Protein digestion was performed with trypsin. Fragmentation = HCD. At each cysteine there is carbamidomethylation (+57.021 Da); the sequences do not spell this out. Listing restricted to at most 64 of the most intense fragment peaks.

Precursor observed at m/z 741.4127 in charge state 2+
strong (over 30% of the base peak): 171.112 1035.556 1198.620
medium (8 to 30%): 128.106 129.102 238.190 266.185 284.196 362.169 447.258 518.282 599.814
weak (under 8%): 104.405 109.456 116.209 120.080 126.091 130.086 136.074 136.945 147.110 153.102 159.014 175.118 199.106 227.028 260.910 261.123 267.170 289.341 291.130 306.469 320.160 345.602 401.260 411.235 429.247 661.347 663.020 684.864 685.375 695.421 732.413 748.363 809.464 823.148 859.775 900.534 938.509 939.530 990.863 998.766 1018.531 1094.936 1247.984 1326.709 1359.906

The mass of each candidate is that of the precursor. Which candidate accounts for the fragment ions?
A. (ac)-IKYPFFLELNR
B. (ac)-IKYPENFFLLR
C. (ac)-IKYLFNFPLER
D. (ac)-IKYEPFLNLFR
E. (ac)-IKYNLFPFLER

B
How many b and y ions match? 9 for A, 11 for B, 9 for C, 9 for D and 9 for E.

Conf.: 0.99
What each peak is: 175.118: y1; 695.421: y5; 809.464: y6; 938.509: y7; 1035.556: y8; 518.282: y8(2+); 1198.620: y9; 599.814: y9(2+); 1326.709: y10; 284.196: b2; 447.258: b3; 1018.531: y8-17; 266.185: b2-18; 267.170: b2-17; 429.247: b3-18; 128.106: a1; 261.123: int. YP; 748.363: int. PENFFL; 120.080: F immonium; 136.074: Y immonium